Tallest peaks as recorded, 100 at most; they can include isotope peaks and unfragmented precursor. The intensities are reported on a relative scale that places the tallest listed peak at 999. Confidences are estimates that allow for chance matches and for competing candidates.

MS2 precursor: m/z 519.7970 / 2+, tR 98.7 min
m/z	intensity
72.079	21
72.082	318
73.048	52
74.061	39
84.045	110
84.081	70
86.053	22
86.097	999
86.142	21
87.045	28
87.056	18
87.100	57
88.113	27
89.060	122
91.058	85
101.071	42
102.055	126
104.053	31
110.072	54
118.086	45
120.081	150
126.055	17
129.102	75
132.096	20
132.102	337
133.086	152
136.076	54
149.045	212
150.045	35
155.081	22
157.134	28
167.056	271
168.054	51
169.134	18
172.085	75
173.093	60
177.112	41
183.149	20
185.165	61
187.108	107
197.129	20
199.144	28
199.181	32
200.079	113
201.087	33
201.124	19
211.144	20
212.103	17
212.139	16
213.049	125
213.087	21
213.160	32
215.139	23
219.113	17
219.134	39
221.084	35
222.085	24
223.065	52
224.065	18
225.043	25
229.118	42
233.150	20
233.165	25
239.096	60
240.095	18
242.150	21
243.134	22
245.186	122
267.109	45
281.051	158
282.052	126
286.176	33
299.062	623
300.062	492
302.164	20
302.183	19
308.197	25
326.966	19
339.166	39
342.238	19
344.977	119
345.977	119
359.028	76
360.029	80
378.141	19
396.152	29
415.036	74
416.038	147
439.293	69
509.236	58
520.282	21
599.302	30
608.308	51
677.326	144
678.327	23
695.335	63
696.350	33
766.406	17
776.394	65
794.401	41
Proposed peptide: HEELVSVLI
Conf.: 0.99
Molecular formula: C47H79N11O15 | Backbone bonds with an ion: 7 of 8 | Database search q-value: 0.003 | From protein: Ankyrin repeat and KH domain-containing protein 1 (ANKHD1, Q8IWZ3) | Position in protein: 1067-1075 | Order not shown by the fragments: H1-E2
Peak assignments: 72.082 (Imm-V), 84.045 (Imm-E-H2O), 86.097 (Imm-L/I), 102.055 (Imm-E), 110.072 (Imm-H), 132.102 (y1+), 245.186 (y2+), 267.109 (b2+), 286.176 (internal VSV), 339.166 (b6-H2O++), 378.141 (b3-H2O+), 396.152 (b3+), 509.236 (b4+), 608.308 (b5+), 677.326 (b6-H2O+), 678.327 (b6-H2O+ isotope), 695.335 (b6+), 766.406 (a7+), 776.394 (b7-H2O+), 794.401 (b7+)

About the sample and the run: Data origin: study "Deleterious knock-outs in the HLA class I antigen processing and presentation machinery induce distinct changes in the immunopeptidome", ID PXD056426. Material from Homo sapiens was analysed. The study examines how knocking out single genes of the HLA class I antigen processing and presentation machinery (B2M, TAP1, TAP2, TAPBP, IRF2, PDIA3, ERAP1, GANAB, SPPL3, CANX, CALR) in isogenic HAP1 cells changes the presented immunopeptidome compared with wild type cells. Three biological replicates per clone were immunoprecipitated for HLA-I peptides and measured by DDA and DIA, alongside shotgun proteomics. Experimental condition: strain: HAP1; material: cultured cells; extract: HLA class I immunopeptides (W6/32 immunoprecipitation). The peptides went into the measurement without being digested by a protease. Which instrument and fragmentation? Q Exactive HF and HCD.